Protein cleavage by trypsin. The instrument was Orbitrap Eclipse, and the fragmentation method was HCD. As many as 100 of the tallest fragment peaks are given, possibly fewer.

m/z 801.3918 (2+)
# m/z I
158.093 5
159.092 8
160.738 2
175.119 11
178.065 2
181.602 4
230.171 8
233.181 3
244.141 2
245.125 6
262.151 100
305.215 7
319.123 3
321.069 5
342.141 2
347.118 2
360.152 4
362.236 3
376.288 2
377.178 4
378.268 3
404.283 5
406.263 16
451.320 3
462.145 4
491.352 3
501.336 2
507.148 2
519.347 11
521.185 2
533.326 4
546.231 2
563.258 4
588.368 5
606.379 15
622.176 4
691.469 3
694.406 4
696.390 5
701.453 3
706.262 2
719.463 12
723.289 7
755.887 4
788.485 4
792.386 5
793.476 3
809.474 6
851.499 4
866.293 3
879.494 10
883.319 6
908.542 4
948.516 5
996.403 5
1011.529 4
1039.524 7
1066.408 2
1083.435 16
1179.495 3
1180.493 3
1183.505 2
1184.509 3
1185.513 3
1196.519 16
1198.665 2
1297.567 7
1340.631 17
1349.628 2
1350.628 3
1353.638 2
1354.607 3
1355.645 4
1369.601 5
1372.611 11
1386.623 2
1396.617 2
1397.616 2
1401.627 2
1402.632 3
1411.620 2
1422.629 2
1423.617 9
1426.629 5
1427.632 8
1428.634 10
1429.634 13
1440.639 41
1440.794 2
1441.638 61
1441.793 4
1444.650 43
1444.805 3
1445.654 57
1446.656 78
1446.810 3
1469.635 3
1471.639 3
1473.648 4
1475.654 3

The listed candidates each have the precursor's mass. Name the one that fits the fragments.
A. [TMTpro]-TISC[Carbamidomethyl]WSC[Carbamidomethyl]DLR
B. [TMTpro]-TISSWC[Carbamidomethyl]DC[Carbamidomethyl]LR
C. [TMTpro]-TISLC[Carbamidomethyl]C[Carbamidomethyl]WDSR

[TMTpro]-TISLC[Carbamidomethyl]C[Carbamidomethyl]WDSR, option C.

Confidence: 99%
Peaks accounted for: 262.151 y2, 1340.631 b8, 1196.519 y9, 406.263 b1, 1083.435 y8, 606.379 b3, 719.463 b4, 519.347 b2, 175.119 y1, 879.494 b5, 159.092 imm W, 1039.524 b6, 305.215 intact tag, 723.289 y5, 883.319 y6, 245.125 y2-17, 996.403 y7, 792.386 precursor-18^2, 158.093 y1-17, 588.368 b3-18, 377.178 y3, 462.145 internal C[Carbamidomethyl]WD, 622.176 internal C[Carbamidomethyl]C[Carbamidomethyl]WD, 1011.529 a6, 563.258 y4, 851.499 a5, 360.152 y3-17, 691.469 a4, 866.293 y6-17, 378.268 a1, 1180.493 y9-17 iso1, 701.453 b4-18, 491.352 a2, 1179.495 y9-17, 706.262 y5-17, 546.231 y4-17, 507.148 internal C[Carbamidomethyl]C[Carbamidomethyl]W, 501.336 b2-18, 244.141 y2-18, 1066.408 y8-17, 521.185 internal SLC[Carbamidomethyl]C[Carbamidomethyl]